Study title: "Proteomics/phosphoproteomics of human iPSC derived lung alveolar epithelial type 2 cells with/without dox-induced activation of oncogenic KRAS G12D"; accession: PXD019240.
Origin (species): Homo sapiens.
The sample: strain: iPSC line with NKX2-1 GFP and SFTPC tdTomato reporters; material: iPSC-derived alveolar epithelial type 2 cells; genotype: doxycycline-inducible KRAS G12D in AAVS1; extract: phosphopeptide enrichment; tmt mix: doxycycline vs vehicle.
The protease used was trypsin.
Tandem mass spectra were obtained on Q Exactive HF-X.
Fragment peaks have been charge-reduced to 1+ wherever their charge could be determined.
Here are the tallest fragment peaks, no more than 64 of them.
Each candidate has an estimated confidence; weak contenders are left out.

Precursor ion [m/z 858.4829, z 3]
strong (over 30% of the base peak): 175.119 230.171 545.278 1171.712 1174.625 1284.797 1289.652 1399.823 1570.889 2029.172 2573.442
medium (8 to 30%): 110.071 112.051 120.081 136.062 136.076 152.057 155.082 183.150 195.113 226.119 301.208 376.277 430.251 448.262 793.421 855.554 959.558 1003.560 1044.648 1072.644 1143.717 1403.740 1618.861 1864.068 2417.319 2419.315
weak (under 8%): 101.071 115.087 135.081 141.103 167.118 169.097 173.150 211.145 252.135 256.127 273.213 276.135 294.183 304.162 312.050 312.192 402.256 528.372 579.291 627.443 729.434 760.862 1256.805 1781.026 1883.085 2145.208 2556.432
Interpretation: (tmt)-TALM(ox)EASREGVVEIVRGILER
Estimated probability: 20%
Next best: (tmt)-VGSQLRSLTLDVQ(deam)GRENNK(tmt), probability 10%
Measured neutral mass: 2572.427 Da
Interpreted peaks (first sequence): y1 = 175.119, whole tag = 230.171, y5^2 = 294.183, y2 = 304.162, b2 = 402.256, b13 = 1618.861, prec = 2573.442